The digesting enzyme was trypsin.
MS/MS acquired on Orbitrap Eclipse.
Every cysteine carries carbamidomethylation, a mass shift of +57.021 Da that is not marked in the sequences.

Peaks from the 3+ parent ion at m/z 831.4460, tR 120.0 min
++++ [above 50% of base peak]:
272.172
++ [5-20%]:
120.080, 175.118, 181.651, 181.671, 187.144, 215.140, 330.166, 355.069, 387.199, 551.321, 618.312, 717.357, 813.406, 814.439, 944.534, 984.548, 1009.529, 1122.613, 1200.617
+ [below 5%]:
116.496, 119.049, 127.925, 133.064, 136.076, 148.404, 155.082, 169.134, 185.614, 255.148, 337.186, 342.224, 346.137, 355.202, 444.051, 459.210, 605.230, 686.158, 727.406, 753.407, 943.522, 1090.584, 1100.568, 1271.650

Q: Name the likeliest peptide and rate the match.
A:
1. TIDEPGLSPVLVATDGLSQLVDPR | 99%

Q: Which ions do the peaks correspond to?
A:
  175.12 y1
  272.17 y2
  387.20 y3
  727.41 y6
  814.44 y7
  984.55 y9
  1200.62 y11
  1271.65 y12
  215.14 b2
  330.17 b3
  459.21 b4
  813.41 b8
  1009.53 b10
  1122.61 b11
  255.15 y2-NH3
  355.20 y6-H2O++
  187.14 a2
  155.08 int(PG)
  551.32 int(PGLSPV)

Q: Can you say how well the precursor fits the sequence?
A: Computed m/z 831.4463, giving -0.3 ppm error.

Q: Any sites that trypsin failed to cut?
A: No site was missed.